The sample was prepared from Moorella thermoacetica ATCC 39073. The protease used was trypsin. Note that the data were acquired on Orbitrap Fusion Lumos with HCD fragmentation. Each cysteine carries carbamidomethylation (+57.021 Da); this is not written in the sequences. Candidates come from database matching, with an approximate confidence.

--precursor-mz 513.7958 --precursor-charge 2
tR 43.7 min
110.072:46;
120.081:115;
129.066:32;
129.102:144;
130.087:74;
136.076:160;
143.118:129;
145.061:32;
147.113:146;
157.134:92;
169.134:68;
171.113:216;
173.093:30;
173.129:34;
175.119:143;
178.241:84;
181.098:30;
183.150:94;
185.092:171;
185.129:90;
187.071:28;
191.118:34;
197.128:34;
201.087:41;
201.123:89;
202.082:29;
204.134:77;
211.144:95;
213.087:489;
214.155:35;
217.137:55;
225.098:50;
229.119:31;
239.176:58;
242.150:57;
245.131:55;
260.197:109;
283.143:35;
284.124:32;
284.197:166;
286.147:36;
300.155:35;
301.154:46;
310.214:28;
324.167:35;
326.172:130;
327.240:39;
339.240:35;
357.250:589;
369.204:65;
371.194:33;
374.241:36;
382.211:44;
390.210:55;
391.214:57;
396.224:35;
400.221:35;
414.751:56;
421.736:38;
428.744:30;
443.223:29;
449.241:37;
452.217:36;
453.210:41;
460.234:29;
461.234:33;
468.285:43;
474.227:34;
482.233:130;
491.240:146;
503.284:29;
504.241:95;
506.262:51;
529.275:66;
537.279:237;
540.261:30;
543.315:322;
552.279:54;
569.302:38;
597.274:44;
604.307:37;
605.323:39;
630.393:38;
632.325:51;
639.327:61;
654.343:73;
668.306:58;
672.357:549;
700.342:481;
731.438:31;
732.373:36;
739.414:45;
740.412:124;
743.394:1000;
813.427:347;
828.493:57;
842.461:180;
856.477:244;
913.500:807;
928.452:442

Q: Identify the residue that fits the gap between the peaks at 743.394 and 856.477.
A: The step is 113.083; leucine or isoleucine (L/I) has residue mass 113.084 and matches it.

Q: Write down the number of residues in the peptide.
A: The peptide is 10 residues long.

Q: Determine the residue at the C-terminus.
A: Lysine [K].

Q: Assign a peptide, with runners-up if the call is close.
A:
  LGLAEGEPLK (prob. 99%)

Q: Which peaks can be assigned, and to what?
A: y7 at 743.39, y9 at 913.50, y3 at 357.25, y6 at 672.36, y5 at 543.32, y8 at 856.48, b2 at 171.11, b3 at 284.20, y1 at 147.11, y1-H2O at 129.10, a2 at 143.12, y2 at 260.20, int PL at 211.14, int PL-CO at 183.15, int LA-CO at 157.13, int LA at 185.13, y1-NH3 at 130.09, y6-H2O at 654.34, int GLA at 242.15, y4-H2O at 468.29, int AE at 201.09, y3-H2O at 339.24, int GLAE at 371.19, int GEP at 284.12, int AE-CO at 173.09, y8^2 at 428.74, int EG at 187.07